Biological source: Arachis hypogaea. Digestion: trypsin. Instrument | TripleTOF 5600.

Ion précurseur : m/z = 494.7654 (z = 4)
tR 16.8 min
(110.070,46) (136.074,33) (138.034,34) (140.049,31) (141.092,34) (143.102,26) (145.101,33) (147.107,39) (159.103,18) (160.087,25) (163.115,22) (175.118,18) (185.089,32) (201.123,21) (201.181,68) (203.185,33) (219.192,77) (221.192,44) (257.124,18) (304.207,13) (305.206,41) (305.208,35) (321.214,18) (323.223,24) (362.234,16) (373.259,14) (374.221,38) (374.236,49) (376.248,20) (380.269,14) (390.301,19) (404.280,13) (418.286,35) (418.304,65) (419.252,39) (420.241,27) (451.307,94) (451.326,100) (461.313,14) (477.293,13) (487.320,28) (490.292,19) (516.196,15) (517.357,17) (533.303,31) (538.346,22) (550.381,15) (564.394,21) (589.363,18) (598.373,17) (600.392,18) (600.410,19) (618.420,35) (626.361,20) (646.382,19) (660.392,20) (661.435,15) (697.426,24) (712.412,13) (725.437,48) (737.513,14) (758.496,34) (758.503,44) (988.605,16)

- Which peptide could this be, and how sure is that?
  [iTRAQ8plex]-LVTMPDSTDSSSK[iTRAQ8plex]
ID confidence: confident

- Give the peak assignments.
  390.301  a1
418.304  b1
451.326  y1
517.357  b2
538.346  y2
600.410  b3-H2O
618.420  b3
712.412  y4

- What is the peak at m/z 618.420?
  The ion b3 gives the peak at m/z 618.420; it corresponds to the first 3 residues (LVT), charge 1+.

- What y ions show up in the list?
  y1, y2 and y4.

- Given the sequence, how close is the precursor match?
  Using the theoretical m/z of 494.7671, one obtains an error of -3.5 ppm.

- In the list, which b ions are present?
  b1, b2 and b3.